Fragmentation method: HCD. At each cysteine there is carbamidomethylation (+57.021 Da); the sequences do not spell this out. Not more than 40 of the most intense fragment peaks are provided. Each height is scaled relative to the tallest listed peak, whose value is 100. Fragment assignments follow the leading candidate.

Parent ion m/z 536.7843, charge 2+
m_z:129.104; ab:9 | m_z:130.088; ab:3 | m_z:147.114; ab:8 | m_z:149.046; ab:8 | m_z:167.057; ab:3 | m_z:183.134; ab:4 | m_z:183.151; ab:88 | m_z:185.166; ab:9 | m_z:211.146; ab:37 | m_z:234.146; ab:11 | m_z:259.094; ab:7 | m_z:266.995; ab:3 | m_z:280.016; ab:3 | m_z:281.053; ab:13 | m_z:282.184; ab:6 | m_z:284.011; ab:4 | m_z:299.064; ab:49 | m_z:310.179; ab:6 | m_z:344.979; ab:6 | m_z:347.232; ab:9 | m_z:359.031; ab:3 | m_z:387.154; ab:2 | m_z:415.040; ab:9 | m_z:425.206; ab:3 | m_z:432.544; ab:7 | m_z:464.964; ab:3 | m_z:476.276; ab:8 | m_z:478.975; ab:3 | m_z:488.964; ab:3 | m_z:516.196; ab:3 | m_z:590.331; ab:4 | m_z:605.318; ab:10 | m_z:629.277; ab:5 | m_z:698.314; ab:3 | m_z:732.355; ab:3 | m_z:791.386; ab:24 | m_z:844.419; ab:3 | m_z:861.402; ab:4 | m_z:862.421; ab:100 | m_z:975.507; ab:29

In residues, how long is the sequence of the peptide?
Length: 10 residues.

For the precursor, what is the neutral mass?
1071.554 Da, calculated as (m/z − 1.00728) × 2.

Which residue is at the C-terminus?
K, that is, lysine.

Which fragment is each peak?
862.421 = y8 | 183.151 = a2 | 211.146 = b2 | 975.507 = y9 | 791.386 = y7 | 234.146 = y2 | 605.318 = y5 | 347.232 = y3 | 129.104 = y1-18 | 147.114 = y1 | 476.276 = y4 | 259.094 = EE internal | 282.184 = b3 | 844.419 = y8-18 | 130.088 = y1-17 | 387.154 = AGEE internal

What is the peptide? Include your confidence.
PLAGEEELSK [99%]

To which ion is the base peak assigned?
The annotation at m/z 862.421 is y8, which stands for the last 8 residues (AGEEELSK), charge 1+.

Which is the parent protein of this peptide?
Zinc finger matrin-type protein 3 (ZMAT3, Q9HA38), residues 46 to 55.

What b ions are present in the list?
b2 and b3.

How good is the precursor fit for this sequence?
Calculated m/z 536.7797 implies an error of +8.6 ppm.